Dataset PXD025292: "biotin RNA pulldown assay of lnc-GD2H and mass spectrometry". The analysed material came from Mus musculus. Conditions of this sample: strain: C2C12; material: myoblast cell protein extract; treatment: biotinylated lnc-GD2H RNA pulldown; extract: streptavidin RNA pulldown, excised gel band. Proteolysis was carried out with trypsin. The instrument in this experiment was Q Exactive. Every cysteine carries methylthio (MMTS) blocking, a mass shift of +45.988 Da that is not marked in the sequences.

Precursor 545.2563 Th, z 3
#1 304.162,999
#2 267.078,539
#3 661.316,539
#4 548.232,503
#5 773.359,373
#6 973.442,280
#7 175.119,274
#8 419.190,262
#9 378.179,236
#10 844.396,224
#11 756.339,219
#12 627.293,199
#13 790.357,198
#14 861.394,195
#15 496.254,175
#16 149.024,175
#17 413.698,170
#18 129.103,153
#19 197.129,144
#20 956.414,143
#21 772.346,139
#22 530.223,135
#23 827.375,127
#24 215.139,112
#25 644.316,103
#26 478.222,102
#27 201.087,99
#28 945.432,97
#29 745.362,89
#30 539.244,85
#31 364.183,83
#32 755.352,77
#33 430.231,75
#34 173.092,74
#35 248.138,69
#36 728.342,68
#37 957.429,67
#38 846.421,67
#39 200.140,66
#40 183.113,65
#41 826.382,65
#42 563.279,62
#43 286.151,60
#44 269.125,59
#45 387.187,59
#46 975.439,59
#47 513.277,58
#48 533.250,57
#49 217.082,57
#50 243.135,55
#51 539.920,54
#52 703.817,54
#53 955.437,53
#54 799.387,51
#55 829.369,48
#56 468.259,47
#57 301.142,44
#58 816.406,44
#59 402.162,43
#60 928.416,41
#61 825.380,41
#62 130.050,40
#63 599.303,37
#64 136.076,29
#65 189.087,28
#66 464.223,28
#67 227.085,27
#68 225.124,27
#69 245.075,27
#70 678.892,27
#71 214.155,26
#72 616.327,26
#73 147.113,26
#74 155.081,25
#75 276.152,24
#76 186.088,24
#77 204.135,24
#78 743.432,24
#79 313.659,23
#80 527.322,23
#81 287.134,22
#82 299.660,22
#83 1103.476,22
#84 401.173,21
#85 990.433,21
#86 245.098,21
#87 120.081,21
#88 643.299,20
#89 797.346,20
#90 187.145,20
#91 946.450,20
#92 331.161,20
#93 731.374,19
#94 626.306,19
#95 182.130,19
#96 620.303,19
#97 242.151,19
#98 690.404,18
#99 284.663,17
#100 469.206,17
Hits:
1. QVREMEAELEDER: high, 99%
Error: +3.5 ppm; Explained intensity: 72%; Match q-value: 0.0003
Annotation:
- 304.162: y2
- 661.316: y5
- 548.232: y4
- 773.359: b6
- 973.442: b8
- 175.119: y1
- 419.190: y3
- 378.179: b6-H2O 2+
- 844.396: b7
- 756.339: b6-NH3
- 627.293: b5-NH3
- 790.357: y6
- 861.394: y7
- 496.254: b4-NH3
- 413.698: b7-H2O 2+
- 956.414: b8-NH3
- 772.346: y6-H2O
- 530.223: y4-H2O
- 827.375: b7-NH3
- 215.139: internal-EL-CO
- 644.316: b5
- 478.222: b8-H2O 2+
- 201.087: internal-EA
- 745.362: a6
- 539.244: p-H2O 3+
- 755.352: b6-H2O
- 173.092: internal-EA-CO
- 248.138: b4-H2O 2+
- 200.140: a2
- 826.382: b7-H2O
- 286.151: y2-H2O
- 387.187: b6 2+
- 513.277: b4
- 217.082: internal-ED-CO
- 243.135: internal-EL
- 703.817: y11 2+
- 955.437: b8-H2O
- 816.406: a7
- 402.162: y3-NH3
- 225.124: internal-EL-H2O
- 245.075: internal-ED
- 616.327: a5
- 313.659: b5-H2O 2+
- 287.134: y2-NH3
- 1103.476: y9-H2O
- 401.173: y3-H2O
- 990.433: y8
- 643.299: y5-H2O
- 331.161: y5 2+
- 626.306: b5-H2O